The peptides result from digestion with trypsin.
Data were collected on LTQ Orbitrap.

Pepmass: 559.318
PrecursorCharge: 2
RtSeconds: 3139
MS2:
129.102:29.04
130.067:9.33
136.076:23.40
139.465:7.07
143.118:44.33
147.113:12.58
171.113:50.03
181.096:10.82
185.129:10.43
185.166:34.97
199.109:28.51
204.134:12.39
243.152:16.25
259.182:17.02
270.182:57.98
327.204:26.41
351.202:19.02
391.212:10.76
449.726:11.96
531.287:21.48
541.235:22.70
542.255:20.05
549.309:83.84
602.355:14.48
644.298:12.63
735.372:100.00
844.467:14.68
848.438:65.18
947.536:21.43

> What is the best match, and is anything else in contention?
- GIVIGEPTFGK	99%

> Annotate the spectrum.
129.102 = y1-H2O+, 143.118 = a2+, 147.113 = y1+, 171.113 = b2+, 181.096 = internal PT-H2O, 199.109 = internal PT, 204.134 = y2+, 270.182 = b3+, 351.202 = y3+, 531.287 = y5-H2O+, 549.309 = y5+, 735.372 = y7+, 848.438 = y8+, 947.536 = y9+

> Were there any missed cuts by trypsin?
None.

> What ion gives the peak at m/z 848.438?
The ion at m/z 848.438 is y8+, corresponding to the last 8 residues (IGEPTFGK), charge 1+.

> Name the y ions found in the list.
y1, y2, y3, y5, y7, y8 and y9.